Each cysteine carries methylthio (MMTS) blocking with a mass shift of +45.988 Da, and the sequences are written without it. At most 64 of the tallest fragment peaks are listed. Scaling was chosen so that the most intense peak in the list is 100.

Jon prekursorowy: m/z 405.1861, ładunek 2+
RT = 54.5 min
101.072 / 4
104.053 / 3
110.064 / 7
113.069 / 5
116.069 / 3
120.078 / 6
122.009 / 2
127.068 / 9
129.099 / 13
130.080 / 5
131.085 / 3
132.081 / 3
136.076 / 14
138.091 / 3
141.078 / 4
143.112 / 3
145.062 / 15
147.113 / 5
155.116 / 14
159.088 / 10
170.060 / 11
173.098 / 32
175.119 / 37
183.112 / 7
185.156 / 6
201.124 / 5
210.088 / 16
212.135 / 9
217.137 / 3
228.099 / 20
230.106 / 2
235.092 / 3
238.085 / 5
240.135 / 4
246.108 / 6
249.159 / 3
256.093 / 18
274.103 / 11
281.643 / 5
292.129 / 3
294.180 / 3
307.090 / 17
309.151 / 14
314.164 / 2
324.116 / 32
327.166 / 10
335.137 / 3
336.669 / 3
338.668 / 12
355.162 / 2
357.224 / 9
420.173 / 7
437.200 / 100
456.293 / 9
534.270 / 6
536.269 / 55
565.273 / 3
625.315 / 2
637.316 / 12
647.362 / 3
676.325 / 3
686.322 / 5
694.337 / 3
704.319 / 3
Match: DGTVLCR (prob. 99%)
Elemental formula: C31H56N10O11S2; Matched intensity: 52%; Taxon: Gallus gallus; Observed mass: 808.358 Da; Order not fixed by the main ion series: none
Matched peaks:
ion	m/z
y1	175.119
y2	324.116
y3	437.200
y4	536.269
y5	637.316
y6	694.337
b3	274.103
y2-NH3	307.090
y3-NH3	420.173
y6-H2O	676.325
y6-H2O 2+	338.668
b3-H2O	256.093
b4-H2O	355.162
a2	145.062
a3	246.108
TV-H2O internal	183.112
TV internal	201.124

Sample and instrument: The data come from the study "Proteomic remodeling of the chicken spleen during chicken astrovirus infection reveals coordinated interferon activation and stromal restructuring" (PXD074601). The sample originates from Gallus gallus. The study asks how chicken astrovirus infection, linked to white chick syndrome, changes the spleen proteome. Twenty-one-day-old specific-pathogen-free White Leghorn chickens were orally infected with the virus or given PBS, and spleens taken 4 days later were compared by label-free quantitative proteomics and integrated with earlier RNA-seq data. Experimental condition: strain: specific-pathogen-free White Leghorn; material: spleen; time: 4 days post-infection. Proteins were proteolysed with trypsin. Tandem mass spectra were obtained on Q Exactive.